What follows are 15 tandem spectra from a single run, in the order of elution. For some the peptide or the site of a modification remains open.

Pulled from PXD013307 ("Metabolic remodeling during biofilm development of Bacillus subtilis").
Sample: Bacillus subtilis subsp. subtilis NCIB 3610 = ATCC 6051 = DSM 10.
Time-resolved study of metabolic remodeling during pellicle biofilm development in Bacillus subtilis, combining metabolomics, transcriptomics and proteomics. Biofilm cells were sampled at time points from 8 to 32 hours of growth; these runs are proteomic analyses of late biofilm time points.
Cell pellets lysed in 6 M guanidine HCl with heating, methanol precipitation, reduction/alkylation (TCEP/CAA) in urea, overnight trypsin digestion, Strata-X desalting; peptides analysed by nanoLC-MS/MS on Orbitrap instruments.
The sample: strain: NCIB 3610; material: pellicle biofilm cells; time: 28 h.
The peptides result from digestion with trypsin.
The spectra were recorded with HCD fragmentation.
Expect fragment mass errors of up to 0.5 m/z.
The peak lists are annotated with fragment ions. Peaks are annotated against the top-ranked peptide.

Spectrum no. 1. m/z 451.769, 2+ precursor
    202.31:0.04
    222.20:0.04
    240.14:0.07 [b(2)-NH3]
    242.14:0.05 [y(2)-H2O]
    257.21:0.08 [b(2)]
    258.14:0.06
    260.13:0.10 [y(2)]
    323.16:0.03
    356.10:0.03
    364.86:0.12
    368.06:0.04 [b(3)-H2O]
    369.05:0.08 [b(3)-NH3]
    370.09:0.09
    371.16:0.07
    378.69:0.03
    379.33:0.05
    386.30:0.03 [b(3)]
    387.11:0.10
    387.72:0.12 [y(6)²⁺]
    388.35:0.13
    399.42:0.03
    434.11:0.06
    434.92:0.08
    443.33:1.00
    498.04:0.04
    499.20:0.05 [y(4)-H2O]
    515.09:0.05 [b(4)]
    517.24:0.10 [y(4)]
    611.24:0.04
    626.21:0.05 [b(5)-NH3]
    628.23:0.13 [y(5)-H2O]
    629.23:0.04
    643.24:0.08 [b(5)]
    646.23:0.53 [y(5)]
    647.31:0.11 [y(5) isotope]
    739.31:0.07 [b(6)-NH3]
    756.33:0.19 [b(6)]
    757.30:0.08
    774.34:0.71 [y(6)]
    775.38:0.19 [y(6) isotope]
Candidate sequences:
1. KKEEQIK	very strong
Modified residues: none
Monoisotopic mass: 901.5233 Da
Intensity explained: 57%
Order not shown by the fragments: none

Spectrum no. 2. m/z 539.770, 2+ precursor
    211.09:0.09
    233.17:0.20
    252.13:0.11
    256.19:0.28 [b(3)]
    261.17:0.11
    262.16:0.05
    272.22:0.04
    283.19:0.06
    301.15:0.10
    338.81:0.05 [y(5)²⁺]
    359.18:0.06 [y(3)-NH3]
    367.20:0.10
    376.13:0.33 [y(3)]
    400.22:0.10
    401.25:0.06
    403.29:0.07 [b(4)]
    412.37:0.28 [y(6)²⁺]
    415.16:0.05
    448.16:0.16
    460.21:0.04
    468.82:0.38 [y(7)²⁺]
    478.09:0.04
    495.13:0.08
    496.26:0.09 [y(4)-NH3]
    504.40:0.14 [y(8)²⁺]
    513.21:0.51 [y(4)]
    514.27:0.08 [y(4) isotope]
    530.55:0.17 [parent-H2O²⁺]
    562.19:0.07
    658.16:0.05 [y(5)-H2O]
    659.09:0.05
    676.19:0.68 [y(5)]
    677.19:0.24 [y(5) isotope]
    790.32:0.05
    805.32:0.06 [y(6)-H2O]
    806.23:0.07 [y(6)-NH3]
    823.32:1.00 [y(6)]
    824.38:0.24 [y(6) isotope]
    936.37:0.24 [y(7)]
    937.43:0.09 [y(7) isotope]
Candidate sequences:
1. AAIFYHNDK	very strong
Modified residues: none
Monoisotopic mass: 1077.5243 Da
Intensity explained: 77%
Order not shown by the fragments: N7-K9

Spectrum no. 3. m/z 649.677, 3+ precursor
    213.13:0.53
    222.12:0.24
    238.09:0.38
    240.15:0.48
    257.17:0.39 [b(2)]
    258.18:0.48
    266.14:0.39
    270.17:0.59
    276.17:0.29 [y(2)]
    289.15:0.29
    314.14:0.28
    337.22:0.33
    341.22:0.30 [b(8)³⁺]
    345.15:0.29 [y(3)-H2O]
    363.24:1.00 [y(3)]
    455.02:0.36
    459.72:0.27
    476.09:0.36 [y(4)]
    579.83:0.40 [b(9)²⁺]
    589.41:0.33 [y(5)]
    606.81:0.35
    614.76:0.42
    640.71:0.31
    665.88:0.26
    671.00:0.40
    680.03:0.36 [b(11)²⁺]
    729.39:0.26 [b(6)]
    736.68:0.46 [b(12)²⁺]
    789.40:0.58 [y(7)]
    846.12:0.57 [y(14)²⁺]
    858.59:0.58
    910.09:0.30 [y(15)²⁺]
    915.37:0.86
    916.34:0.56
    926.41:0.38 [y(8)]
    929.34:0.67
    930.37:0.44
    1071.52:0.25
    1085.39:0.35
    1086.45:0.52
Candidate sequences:
1. KKSEQQYEHSILISEK	very strong
Modified residues: none
Monoisotopic mass: 1946.0109 Da
Intensity explained: 37%
Order not shown by the fragments: S3-Q6, Y7-E8, S10-I11, E15-K16

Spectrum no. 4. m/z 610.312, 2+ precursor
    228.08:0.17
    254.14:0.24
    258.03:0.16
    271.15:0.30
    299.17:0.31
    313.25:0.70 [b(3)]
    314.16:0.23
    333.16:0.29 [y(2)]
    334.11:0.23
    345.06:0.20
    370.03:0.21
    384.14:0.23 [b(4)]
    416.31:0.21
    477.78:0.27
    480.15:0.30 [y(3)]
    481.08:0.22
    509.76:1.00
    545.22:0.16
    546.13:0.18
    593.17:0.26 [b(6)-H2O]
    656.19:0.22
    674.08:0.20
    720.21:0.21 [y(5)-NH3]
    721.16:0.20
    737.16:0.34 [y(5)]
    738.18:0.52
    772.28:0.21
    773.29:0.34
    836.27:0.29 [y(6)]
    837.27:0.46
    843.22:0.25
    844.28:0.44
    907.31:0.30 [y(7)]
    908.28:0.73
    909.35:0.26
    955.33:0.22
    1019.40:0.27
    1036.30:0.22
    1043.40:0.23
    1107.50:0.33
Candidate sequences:
1. IAQAVQEM(ox)WK	weak
2. LAQAVQEM(ox)WK	weak

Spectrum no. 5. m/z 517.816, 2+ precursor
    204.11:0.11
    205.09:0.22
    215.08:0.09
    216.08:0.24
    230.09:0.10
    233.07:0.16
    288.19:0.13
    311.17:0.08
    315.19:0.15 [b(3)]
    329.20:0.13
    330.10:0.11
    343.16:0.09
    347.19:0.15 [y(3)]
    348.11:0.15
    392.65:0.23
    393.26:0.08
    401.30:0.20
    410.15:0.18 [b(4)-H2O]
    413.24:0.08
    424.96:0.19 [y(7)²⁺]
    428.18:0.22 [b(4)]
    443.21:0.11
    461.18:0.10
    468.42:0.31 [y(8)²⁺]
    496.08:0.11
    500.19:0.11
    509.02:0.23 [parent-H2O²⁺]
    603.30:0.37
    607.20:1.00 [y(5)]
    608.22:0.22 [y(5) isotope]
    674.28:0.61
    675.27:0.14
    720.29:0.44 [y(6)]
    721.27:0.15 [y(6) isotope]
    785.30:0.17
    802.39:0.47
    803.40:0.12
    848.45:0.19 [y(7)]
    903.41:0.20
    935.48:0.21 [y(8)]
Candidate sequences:
1. VSKLPYSIK	very strong
Modified residues: none
Monoisotopic mass: 1033.6172 Da
Intensity explained: 44%
Order not shown by the fragments: P5-Y6, S7-K9

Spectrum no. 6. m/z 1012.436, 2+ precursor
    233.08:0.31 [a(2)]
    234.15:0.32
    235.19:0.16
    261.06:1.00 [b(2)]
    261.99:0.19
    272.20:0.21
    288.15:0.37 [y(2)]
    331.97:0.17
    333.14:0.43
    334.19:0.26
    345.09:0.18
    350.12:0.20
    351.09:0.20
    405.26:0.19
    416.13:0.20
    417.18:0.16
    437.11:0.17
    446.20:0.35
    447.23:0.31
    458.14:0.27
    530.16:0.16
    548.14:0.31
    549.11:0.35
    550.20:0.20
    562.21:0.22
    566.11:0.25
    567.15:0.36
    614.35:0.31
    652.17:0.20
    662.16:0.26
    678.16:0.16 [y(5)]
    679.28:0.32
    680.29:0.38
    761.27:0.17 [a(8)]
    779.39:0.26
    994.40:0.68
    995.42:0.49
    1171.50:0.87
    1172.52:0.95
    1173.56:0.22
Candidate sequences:
1. MEIGSAEAPEESDNM(ox)EIR	very weak
2. M(ox)EIGSAEAPEESDNMEIR	very weak

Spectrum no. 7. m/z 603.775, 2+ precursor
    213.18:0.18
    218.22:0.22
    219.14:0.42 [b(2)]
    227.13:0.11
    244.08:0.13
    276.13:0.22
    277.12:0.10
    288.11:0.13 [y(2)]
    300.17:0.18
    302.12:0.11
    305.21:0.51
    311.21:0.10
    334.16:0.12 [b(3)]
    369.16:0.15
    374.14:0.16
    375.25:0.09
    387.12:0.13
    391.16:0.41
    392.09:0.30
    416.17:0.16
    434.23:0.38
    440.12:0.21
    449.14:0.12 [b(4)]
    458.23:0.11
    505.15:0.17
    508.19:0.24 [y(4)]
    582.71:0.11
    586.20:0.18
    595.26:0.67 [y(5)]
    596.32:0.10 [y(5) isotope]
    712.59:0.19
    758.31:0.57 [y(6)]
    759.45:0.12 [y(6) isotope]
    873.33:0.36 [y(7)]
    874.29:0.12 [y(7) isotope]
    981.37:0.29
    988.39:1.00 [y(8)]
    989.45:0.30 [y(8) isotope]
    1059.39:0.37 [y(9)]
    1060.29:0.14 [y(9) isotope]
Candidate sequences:
1. FADDYSGYIR	very strong
Modified residues: none
Monoisotopic mass: 1205.5353 Da
Intensity explained: 49%
Order not shown by the fragments: G7-Y8, I9-R10

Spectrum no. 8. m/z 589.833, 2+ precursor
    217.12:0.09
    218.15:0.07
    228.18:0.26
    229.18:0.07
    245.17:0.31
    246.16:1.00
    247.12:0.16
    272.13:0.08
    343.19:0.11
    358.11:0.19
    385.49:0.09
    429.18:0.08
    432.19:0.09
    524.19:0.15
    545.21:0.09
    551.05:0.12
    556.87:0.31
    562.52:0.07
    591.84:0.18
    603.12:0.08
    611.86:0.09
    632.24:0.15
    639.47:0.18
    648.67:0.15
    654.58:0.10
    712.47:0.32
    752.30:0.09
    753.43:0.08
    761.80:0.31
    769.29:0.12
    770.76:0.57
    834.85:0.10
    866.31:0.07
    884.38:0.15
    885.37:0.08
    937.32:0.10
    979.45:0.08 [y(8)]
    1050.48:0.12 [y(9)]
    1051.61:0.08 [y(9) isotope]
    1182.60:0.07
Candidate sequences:
1. KAEIGYWIAK	strong
Modified residues: none
Monoisotopic mass: 1177.6495 Da
Intensity explained: 4%
Order not shown by the fragments: E3-K10

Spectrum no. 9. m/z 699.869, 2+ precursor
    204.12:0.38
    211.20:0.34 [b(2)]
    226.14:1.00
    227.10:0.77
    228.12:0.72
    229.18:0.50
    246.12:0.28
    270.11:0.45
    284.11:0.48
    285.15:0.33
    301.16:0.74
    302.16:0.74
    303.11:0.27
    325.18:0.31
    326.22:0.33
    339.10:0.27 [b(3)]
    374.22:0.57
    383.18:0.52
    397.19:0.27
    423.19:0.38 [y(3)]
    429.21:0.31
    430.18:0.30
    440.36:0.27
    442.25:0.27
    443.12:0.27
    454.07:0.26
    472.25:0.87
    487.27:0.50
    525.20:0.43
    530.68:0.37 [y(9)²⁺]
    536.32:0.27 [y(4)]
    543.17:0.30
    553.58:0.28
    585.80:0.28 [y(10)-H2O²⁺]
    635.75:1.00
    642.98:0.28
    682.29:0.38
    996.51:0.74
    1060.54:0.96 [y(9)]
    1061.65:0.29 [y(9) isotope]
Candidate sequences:
1. LPQPVQEAIM(ox)EK	strong
Modified residues: oxidation on M10
Monoisotopic mass: 1397.7225 Da
Intensity explained: 17%
Order not shown by the fragments: L1-P2, P4-A8, M10-K12

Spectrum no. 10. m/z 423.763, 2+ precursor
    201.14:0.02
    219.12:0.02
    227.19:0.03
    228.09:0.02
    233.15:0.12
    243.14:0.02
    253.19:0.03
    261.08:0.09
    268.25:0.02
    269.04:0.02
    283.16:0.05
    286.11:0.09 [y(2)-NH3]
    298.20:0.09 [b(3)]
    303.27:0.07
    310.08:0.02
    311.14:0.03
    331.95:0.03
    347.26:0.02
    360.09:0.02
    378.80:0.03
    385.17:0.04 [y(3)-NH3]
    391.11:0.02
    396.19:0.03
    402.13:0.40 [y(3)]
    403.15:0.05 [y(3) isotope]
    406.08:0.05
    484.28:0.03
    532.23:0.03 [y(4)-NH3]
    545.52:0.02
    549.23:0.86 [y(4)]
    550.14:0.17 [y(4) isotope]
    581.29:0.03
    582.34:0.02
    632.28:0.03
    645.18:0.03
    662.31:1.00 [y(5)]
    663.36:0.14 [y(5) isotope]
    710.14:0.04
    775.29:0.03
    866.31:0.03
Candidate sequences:
1. ALLFVQR	very strong
Modified residues: none
Monoisotopic mass: 845.5123 Da
Intensity explained: 74%
Order not shown by the fragments: A1-L2, V5-R7

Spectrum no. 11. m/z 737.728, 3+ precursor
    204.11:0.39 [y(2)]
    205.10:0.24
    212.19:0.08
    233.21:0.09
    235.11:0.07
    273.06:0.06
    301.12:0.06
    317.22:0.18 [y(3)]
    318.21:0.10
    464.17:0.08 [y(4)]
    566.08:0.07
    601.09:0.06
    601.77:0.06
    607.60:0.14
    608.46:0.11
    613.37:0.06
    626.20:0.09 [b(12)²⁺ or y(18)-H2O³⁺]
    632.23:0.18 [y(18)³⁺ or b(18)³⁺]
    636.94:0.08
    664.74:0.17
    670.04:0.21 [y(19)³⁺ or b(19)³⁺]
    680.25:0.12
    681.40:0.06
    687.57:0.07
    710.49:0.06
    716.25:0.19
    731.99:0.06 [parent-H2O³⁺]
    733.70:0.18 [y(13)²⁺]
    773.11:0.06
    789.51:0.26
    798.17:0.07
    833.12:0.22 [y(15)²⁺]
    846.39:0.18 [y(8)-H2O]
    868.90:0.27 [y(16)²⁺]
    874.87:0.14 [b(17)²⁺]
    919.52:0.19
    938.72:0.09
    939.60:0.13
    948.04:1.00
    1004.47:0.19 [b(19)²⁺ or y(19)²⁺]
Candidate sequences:
1. GFIGTAAQHNPRPSELAFLGK	very strong
Modified residues: none
Monoisotopic mass: 2210.1596 Da
Intensity explained: 39%
Order not shown by the fragments: G1-T5, A7-Q8, H9-A17, G20-K21

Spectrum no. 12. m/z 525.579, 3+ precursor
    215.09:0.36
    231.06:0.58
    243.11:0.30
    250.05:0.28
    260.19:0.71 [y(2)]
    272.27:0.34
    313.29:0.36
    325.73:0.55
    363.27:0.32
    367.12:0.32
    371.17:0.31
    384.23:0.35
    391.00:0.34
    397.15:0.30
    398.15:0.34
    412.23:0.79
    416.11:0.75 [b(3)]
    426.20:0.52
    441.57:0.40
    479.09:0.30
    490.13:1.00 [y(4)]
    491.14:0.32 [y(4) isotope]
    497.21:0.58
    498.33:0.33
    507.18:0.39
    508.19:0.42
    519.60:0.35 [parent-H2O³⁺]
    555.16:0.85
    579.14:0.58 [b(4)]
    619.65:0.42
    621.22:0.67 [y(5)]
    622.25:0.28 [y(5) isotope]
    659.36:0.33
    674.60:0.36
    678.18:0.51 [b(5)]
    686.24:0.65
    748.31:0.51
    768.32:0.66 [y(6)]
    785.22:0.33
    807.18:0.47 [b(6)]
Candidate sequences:
1. YDHYVEFMTEIK	very strong
Modified residues: none
Monoisotopic mass: 1573.7123 Da
Intensity explained: 34%
Order not shown by the fragments: Y1-H3, T9-E10, I11-K12

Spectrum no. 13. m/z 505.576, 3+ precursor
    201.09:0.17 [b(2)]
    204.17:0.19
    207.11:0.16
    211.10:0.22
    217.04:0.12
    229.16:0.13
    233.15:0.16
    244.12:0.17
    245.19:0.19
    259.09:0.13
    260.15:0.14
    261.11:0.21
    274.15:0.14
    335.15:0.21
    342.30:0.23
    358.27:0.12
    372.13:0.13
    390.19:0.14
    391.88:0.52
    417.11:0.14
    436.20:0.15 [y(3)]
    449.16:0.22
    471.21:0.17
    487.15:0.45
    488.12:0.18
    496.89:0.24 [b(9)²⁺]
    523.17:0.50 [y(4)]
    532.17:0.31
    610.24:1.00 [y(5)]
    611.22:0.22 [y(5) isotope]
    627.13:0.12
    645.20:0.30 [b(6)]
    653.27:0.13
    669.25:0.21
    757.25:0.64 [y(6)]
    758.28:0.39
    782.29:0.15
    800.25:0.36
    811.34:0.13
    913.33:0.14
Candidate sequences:
1. LSGEEEIFSSNFR	very strong
Modified residues: none
Monoisotopic mass: 1513.7049 Da
Intensity explained: 34%
Order not shown by the fragments: L1-S2, G3-E6, N11-R13

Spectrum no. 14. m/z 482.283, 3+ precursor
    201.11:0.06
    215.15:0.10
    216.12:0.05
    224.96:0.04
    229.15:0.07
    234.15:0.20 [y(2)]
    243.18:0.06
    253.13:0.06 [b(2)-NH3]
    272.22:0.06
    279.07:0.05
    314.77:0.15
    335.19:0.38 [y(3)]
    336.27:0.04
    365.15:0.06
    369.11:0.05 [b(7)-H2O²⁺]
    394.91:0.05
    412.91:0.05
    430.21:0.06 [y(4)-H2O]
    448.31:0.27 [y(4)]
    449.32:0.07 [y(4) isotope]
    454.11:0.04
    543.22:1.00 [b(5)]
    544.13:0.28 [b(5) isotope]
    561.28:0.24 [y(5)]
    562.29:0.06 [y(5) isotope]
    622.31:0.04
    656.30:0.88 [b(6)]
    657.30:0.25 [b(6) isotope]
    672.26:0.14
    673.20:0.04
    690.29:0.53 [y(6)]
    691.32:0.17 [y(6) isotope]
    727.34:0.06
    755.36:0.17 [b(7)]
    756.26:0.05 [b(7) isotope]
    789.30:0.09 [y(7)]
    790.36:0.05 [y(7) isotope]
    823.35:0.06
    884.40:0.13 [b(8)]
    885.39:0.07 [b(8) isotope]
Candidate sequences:
1. LRTGDIVEILTSK	very strong
Modified residues: none
Monoisotopic mass: 1443.8297 Da
Intensity explained: 80%
Order not shown by the fragments: L1-D5, S12-K13

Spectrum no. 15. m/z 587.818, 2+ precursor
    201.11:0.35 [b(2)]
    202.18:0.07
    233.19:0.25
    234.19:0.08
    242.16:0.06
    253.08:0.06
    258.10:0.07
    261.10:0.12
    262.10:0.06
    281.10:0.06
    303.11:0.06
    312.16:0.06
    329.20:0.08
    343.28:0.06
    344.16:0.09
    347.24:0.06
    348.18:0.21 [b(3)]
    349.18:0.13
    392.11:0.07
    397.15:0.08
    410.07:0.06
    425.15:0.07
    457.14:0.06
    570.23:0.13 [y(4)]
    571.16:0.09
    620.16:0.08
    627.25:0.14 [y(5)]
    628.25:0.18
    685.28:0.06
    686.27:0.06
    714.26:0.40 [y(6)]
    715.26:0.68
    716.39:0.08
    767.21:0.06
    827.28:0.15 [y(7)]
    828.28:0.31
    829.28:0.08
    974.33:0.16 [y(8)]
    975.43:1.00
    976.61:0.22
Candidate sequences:
1. TVFLSGFTFR	very strong
Modified residues: none
Monoisotopic mass: 1173.6182 Da
Intensity explained: 25%
Order not shown by the fragments: T1-V2, F7-R10